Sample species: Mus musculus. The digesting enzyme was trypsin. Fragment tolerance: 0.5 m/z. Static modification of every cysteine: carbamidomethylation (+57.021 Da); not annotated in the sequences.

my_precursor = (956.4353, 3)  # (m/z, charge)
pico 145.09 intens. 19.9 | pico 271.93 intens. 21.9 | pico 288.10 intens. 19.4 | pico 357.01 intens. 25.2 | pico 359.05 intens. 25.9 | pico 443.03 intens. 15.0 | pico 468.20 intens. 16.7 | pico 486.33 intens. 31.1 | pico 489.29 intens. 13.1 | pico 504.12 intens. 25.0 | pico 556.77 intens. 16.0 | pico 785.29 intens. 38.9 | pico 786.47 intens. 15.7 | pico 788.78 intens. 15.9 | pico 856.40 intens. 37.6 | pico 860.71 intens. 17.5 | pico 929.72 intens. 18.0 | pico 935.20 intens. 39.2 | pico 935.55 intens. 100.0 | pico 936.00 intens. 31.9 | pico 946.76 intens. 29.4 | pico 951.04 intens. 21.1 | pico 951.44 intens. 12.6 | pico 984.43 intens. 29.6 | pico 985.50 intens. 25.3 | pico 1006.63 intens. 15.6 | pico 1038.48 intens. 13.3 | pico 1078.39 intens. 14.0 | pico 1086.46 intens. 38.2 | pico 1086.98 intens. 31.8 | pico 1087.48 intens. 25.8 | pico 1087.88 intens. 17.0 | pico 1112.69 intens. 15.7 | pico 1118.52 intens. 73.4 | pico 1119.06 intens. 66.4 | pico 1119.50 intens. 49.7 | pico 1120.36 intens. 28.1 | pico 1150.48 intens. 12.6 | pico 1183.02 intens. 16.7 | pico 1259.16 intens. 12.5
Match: TADSEKPFEDAQEM[Oxidation]CKQAGGQLASPR, 90%
Monoisotopic mass: 2866.2862 Da | Precursor mass error: -0.7 ppm | Bonds covered: 8 of 25 | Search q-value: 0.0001 | Protein match: Pulmonary surfactant-associated protein D (Sftpd, P50404) | Location: 266-291 | Measured neutral mass: 2866.284 Da
Interpreted peaks: y3 = 359.05 | y8 = 785.29 | y9 = 856.40 | y10 = 984.43 | y11 = 1112.69 | y11++ = 556.77 | y20++ = 1118.52 | y21++ = 1183.02 | y21+++ = 788.78 | y23+++ = 860.71 | b3 = 288.10 | b5 = 504.12 | b17++ = 1006.63 | b4-H2O = 357.01 | a2 = 145.09 | y2 or y5++ = 271.93 | y8 isotope = 786.47